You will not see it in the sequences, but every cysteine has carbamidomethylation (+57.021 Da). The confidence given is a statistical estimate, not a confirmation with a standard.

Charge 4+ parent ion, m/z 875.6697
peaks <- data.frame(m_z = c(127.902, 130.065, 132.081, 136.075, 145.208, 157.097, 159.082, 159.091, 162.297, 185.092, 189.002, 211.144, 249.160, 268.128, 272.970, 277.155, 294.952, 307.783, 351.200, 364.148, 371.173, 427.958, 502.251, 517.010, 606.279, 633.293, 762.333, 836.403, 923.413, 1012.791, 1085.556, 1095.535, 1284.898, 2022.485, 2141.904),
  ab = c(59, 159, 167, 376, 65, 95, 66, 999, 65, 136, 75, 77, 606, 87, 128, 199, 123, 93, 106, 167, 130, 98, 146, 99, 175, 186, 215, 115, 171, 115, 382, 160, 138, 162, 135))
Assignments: 502.251 is y4, 633.293 is y5, 762.333 is y6, 1085.556 is y9, 277.155 is b2, 606.279 is b5, 923.413 is b8-H2O, 249.160 is a2, 157.097 is internal SP-CO, 185.092 is internal SP, 211.144 is internal LP, 364.148 is internal YEA, 371.173 is internal PSW, 136.075 is imm. Y, 159.091 is imm. W
Candidates:
1. LYEAEFTSPSWPSTSPDTHPALPLLEMPEEK (60%)
Neutral mass: 3498.650 Da

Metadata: The sample was taken from Homo sapiens. The protease used was trypsin. Ion dissociation was performed by HCD.